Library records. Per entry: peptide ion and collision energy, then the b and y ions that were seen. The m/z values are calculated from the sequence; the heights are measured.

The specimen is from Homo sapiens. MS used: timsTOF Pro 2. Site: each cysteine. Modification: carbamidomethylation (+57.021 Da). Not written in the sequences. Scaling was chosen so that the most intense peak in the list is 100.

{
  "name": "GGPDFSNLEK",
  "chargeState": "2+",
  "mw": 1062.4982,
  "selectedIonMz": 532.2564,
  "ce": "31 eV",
  "mz": [327.130, 389.239, 474.198, 503.282, 561.230, 590.314, 737.383, 852.410, 917.400],
  "rel_int": [57.2, 30.4, 51.0, 37.6, 40.2, 54.6, 51.0, 100.0, 74.2],
  "ion": ["b4", "y3", "b5", "y4", "b6", "y5", "y6", "y7", "b9"]
}

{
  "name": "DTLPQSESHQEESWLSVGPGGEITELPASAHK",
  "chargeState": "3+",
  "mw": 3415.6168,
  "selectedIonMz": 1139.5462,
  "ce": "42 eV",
  "mz": [610.331, 723.415, 732.378, 827.853, 852.457, 927.911, 953.505, 1066.589, 1252.544, 1406.727, 1463.749, 1649.849],
  "rel_int": [91.1, 100.0, 79.8, 16.1, 86.3, 82.3, 39.5, 40.3, 38.7, 16.1, 46.0, 28.2],
  "ion": ["y6", "y7", "y15²⁺", "b14²⁺", "y8", "b16²⁺", "y9", "y10", "b11", "y14", "y15", "y17"]
}

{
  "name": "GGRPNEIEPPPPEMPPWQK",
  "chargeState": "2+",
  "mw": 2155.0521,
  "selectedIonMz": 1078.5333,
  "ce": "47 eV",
  "mz": [368.204, 558.303, 611.290, 655.356, 786.397, 853.416, 1047.522, 1144.575],
  "rel_int": [95.1, 72.7, 100.0, 69.9, 65.0, 60.8, 67.1, 42.7],
  "ion": ["b4", "y4", "b6", "y5", "y6", "b8", "b10", "b11"]
}

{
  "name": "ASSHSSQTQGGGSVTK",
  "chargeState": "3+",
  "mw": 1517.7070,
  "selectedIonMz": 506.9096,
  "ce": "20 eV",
  "mz": [393.672, 417.719, 434.261, 457.702, 470.199, 491.282, 548.304, 557.231, 605.325, 685.290, 686.808, 733.384, 786.338, 834.432, 914.396],
  "rel_int": [61.6, 39.0, 44.8, 68.8, 48.3, 33.9, 39.0, 34.8, 100.0, 42.0, 3.0, 29.1, 17.4, 30.9, 30.0],
  "ion": ["b8²⁺", "y9²⁺", "y4", "b9²⁺", "b5", "y5", "y6", "b6", "y7", "b7", "b15²⁺", "y8", "b8", "y9", "b9"]
}

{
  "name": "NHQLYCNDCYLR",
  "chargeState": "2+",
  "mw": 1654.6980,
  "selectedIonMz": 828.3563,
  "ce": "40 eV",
  "mz": [252.109, 380.168, 451.266, 493.252, 611.297, 656.315, 726.324, 816.346, 840.367, 930.389, 1000.398, 1045.416, 1163.461, 1276.545, 1368.510, 1404.604, 1481.594],
  "rel_int": [48.3, 62.4, 15.9, 68.2, 29.0, 29.2, 50.6, 45.4, 21.4, 20.4, 100.0, 23.8, 67.4, 43.1, 12.3, 44.4, 11.2],
  "ion": ["b2", "b3", "y3", "b4", "y4", "b5", "y5", "b6", "y6", "b7", "y7", "b8", "y8", "y9", "b10", "y10", "b11"]
}

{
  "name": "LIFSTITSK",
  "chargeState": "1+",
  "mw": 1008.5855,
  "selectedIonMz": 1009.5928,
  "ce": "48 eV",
  "mz": [335.193, 448.277, 562.324, 636.356, 783.425],
  "rel_int": [82.9, 64.0, 57.7, 100.0, 85.6],
  "ion": ["y3", "y4", "b5", "y6", "y7"]
}

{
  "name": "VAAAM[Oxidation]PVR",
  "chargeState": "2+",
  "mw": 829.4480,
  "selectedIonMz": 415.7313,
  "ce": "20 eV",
  "mz": [242.150, 371.240, 460.222, 589.313, 656.344, 660.350],
  "rel_int": [4.9, 5.6, 3.9, 31.7, 5.9, 100.0],
  "ion": ["b3", "y3", "b5", "y5", "b7", "y6"]
}

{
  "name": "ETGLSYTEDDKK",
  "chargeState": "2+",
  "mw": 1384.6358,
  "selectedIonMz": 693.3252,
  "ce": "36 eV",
  "mz": [634.304, 735.352, 881.389, 898.415, 985.447, 1155.553, 1239.538],
  "rel_int": [25.0, 100.0, 82.8, 53.5, 40.5, 36.2, 27.6],
  "ion": ["y5", "y6", "b8", "y7", "y8", "y10", "b11"]
}

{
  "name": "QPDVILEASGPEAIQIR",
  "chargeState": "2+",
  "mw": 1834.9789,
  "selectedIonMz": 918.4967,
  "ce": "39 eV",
  "mz": [440.214, 553.298, 666.382, 883.500, 1041.569, 1283.695],
  "rel_int": [97.4, 91.3, 81.7, 80.0, 100.0, 96.5],
  "ion": ["b4", "b5", "b6", "y8", "y10", "y12"]
}

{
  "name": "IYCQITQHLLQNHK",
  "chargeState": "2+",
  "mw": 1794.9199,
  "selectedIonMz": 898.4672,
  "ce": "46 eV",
  "mz": [284.172, 398.215, 437.185, 526.273, 565.244, 639.357, 678.328, 752.441, 779.376, 889.500, 907.434, 1118.607, 1157.577, 1231.691, 1270.661, 1512.763, 1519.780],
  "rel_int": [54.6, 33.7, 8.8, 51.7, 31.2, 100.0, 46.8, 34.6, 44.9, 43.4, 34.2, 69.8, 42.4, 38.5, 40.0, 16.1, 27.3],
  "ion": ["y2", "y3", "b3", "y4", "b4", "y5", "b5", "y6", "b6", "y7", "b7", "y9", "b9", "y10", "b10", "b12", "y12"]
}

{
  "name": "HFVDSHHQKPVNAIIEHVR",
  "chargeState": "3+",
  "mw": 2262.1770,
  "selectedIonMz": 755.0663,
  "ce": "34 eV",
  "mz": [285.135, 384.203, 411.246, 494.723, 499.230, 540.289, 558.770, 574.333, 586.262, 638.380, 653.373, 723.321, 766.457, 770.939, 805.913, 837.494, 839.468, 860.380, 862.455, 882.984, 940.498, 951.537, 988.438, 990.032, 1063.566, 1116.533, 1147.658],
  "rel_int": [74.9, 46.0, 59.5, 35.4, 42.3, 47.0, 88.4, 83.3, 62.8, 51.6, 60.0, 40.0, 48.8, 40.5, 51.2, 27.0, 49.8, 100.0, 54.0, 52.5, 49.8, 4.7, 34.9, 65.6, 35.4, 57.2, 25.1],
  "ion": ["b2", "b3", "y3", "b8²⁺", "b4", "y4", "b9²⁺", "y10²⁺", "b5", "y11²⁺", "y5", "b6", "y6", "y13²⁺", "b14²⁺", "y7", "y14²⁺", "b7", "b15²⁺", "y15²⁺", "y16²⁺", "y8", "b8", "y17²⁺", "y18²⁺", "b9", "y10"]
}